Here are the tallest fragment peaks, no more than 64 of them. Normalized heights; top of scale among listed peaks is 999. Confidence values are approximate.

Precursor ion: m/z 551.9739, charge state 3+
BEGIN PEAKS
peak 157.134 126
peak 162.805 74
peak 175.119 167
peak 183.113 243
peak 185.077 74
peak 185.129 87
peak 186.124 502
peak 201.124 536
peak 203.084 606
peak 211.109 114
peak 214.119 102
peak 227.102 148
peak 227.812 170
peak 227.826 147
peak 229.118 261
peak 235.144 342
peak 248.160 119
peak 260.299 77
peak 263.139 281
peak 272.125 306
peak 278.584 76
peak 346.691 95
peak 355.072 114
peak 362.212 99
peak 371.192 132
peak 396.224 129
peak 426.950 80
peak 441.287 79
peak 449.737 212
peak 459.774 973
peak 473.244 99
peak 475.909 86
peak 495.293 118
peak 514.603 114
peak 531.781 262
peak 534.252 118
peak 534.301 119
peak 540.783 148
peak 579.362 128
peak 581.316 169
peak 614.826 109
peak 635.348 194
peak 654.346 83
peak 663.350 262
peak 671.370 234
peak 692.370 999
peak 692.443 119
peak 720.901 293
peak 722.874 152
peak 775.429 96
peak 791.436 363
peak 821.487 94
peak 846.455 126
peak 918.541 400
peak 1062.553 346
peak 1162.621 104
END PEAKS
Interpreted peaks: 248.160 y2 +TK, 362.212 y7²⁺, 614.826 y11²⁺, 671.370 y12²⁺ +I, 720.901 y13²⁺ +V, 214.119 b2 +NV, 186.124 a2
Peptide call: NVVIDRSFGAPHITK - probable, 90%
Theoretical neutral mass: 1652.8998 Da
Precursor mass error: +0.0 ppm
Matched intensity: 12%
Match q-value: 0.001
Stretches of unproven order: N1-V2, D5-F8, G9-I13, T14-K15

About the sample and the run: The peptides come from proteins digested with trypsin. Instrument = Orbitrap Exploris 240.